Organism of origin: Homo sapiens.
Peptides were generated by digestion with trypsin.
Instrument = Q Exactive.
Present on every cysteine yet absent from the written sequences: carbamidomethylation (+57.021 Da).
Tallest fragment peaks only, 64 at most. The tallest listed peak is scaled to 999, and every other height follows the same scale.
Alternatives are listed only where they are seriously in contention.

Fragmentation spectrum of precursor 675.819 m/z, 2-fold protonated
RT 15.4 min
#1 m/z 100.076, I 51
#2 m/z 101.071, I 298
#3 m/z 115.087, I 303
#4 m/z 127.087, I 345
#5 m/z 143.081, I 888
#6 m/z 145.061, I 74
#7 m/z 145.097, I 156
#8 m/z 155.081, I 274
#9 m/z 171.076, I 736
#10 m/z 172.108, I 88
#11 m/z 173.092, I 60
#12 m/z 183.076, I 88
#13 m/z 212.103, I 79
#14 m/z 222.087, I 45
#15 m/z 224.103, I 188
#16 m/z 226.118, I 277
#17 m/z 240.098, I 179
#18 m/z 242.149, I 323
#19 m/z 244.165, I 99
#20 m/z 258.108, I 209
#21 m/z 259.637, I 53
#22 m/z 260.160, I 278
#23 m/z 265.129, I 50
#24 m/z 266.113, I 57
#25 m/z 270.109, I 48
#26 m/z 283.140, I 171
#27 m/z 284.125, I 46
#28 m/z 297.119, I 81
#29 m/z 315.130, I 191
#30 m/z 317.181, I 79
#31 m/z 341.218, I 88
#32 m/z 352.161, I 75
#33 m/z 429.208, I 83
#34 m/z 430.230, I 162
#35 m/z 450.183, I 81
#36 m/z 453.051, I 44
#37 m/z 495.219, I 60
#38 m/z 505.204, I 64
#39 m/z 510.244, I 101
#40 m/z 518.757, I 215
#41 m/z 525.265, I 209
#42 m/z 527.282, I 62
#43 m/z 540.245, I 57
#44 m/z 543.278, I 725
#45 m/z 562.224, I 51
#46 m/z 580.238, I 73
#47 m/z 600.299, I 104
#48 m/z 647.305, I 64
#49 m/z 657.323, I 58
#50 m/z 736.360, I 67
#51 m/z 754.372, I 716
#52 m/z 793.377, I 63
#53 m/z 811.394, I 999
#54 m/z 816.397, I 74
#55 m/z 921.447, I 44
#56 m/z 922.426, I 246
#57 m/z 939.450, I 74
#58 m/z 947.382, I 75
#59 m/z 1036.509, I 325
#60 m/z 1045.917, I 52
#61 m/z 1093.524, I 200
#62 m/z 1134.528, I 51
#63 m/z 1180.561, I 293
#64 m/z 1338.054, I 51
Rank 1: GP(+15.99)SGPQGPGGP(+15.99)P(+15.99)GP(+15.99)K (75%)
Measured neutral mass: 1349.623 Da
Peak annotations: [(101.071, "immonium Q"), (127.087, "int GP-28"), (143.081, "a(2)"), (145.061, "int SG"), (155.081, "int GP"), (171.076, "b(2)"), (212.103, "int GPG"), (226.118, "int PQ"), (240.098, "b(3)-18"), (242.149, "y(2)-18"), (258.108, "b(3)"), (260.160, "y(2)"), (283.140, "int GPQ"), (284.125, "int GP(+15.99)P(+15.99)"), (297.119, "b(4)-18"), (315.130, "b(4)"), (317.181, "y(3)"), (430.230, "y(4)"), (495.219, "int PGGP(+15.99)P(+15.99)G"), (510.244, "y(11)-17(2+)"), (518.757, "y(11)(2+)"), (540.245, "b(6)"), (543.278, "y(5)"), (580.238, "b(7)-17"), (600.299, "y(6)"), (647.305, "y(14)(2+)"), (657.323, "y(7)"), (754.372, "y(8)"), (811.394, "y(9)"), (922.426, "y(10)-17"), (939.450, "y(10)"), (1036.509, "y(11)"), (1093.524, "y(12)"), (1180.561, "y(13)")]